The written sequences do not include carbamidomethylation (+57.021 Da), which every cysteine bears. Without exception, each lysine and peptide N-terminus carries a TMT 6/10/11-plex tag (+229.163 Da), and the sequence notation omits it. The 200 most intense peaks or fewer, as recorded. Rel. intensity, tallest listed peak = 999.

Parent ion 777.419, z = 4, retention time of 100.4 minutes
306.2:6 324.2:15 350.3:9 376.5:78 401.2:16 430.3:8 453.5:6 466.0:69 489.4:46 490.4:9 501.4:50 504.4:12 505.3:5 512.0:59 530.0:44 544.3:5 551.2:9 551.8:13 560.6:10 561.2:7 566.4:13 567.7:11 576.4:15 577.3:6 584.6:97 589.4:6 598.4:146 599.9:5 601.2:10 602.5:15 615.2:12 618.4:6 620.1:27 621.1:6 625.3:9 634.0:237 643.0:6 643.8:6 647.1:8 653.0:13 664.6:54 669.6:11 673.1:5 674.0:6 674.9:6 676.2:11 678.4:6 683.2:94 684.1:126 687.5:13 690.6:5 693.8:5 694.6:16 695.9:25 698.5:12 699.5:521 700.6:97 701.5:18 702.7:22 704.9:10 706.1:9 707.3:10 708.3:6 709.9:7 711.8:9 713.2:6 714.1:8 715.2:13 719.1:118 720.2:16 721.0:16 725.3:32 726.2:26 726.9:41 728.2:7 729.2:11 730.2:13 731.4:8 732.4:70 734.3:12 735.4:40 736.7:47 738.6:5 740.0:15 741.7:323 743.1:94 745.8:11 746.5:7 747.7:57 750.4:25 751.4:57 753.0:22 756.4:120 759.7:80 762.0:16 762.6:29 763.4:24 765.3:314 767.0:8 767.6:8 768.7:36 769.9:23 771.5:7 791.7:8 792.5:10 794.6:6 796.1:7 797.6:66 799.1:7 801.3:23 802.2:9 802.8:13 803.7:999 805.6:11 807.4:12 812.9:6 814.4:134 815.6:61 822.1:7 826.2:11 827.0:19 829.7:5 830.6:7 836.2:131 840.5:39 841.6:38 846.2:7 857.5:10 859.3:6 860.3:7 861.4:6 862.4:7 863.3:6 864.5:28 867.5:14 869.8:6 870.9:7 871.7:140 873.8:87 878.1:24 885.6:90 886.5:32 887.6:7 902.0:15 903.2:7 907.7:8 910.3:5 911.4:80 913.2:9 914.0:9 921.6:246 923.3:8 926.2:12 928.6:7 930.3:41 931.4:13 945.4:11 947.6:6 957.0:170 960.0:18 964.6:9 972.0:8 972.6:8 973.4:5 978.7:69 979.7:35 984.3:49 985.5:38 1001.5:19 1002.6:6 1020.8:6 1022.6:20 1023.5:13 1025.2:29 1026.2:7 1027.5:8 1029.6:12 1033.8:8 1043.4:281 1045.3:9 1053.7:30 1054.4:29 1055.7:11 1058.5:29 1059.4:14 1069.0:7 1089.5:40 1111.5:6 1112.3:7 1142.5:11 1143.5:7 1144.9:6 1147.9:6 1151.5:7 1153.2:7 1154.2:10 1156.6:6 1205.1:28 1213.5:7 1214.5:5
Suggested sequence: TVAYHEAGHAVAGWYLEHADPLLK (0.99)
Source protein: Mitochondrial inner membrane m-AAA protease component AFG3L2 (Afg3l2, Q8JZQ2); Residues: 569-592; Taxon: Mus musculus; Precursor neutral mass: 3105.647 Da; Order taken from the database: T1-A3, H5-A7, G13-W14, Y15-L16, P21-L22, L23-K24
Fragment assignments: 489.4 [y(2)]; 699.5 [y(4)]; 814.4 [y(5)]; 885.6 [y(6)]; 836.2 [y(12)²⁺]; 871.7 [y(13)²⁺]; 957.0 [y(15)²⁺]; 1025.2 [y(16)²⁺]; 1053.7 [y(17)²⁺]; 501.4 [b(3)]; 664.6 [b(4)]; 1058.5 [b(8)]; 598.4 [b(9)²⁺]; 634.0 [b(10)²⁺]; 683.2 [b(11)²⁺]; 719.1 [b(12)²⁺]; 840.5 [b(14)²⁺]; 978.7 [b(16)²⁺]; 1043.4 [b(17)²⁺]; 741.7 [b(18)³⁺]; 765.3 [b(19)³⁺]; 803.7 [b(20)³⁺]; 873.8 [b(22)³⁺]; 490.4 [y(2) M+1]; 700.6 [y(4) M+1]; 815.6 [y(5) M+1]; 886.5 [y(6) M+1]; 1059.4 [b(8) M+1]

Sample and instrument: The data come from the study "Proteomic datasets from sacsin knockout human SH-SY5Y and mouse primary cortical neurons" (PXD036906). The specimen is from Mus musculus. Digested with trypsin. Note that fragmentation was by CID. Expect fragment mass errors of up to 0.5 m/z.